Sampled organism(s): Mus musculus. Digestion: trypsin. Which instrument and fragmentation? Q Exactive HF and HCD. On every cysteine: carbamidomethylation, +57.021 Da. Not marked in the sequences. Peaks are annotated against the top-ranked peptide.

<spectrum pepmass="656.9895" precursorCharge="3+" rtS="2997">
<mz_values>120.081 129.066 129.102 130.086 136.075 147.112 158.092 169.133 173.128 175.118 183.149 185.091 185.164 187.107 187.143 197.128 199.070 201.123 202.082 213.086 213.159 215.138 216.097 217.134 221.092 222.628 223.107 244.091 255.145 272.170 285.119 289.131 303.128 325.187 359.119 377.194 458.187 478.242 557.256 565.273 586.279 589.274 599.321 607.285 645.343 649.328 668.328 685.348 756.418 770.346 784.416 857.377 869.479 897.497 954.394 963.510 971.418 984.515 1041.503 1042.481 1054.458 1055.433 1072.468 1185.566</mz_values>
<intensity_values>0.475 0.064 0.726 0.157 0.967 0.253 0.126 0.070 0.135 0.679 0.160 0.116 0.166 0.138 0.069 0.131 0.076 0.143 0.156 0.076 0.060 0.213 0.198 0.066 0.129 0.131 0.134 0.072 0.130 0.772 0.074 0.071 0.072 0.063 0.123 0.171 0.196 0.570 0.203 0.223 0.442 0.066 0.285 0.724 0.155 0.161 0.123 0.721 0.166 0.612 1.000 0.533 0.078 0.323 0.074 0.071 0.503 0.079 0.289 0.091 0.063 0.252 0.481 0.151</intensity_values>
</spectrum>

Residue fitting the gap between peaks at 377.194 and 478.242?
The interval measures 101.048 and matches threonine (T), residue mass 101.048.

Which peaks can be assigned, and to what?
175.12 (y1 +R) | 377.19 (y3 +AM) | 478.24 (y4 +T) | 607.29 (y5 +E) | 770.35 (y6 +Y) | 857.38 (y7 +S) | 971.42 (y8 +N) | 1072.47 (y9 +T) | 586.28 (b5) | 685.35 (b6 +V) | 784.42 (b7 +V) | 897.50 (b8 +I) | 158.09 (y1-NH3) | 289.13 (y2-NH3) | 589.27 (y5-H2O) | 954.39 (y8-NH3) | 1054.46 (y9-H2O) | 1055.43 (y9-NH3) | 325.19 (b3-H2O) | 756.42 (a7) | 185.16 (int. VI-CO) | 187.14 (int. IT-CO) | 197.13 (int. IT-H2O) | 202.08 (int. NS) | 213.16 (int. VI) | 215.14 (int. IT) | 216.10 (int. TN) | 244.09 (int. DQ) | 285.12 (int. TNS-H2O) | 303.13 (int. TNS) | 359.12 (int. DQD) | 458.19 (int. VDQD) | 136.08 (immonium Y)

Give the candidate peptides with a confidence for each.
KVDQDVVITNSYETAMR
Confidence: very high, 99%

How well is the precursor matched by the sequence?
The error is -7.9 ppm relative to the theoretical m/z of 656.9947.

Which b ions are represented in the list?
b5, b6, b7 and b8.

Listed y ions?
y1, y3, y4, y5, y6, y7, y8 and y9.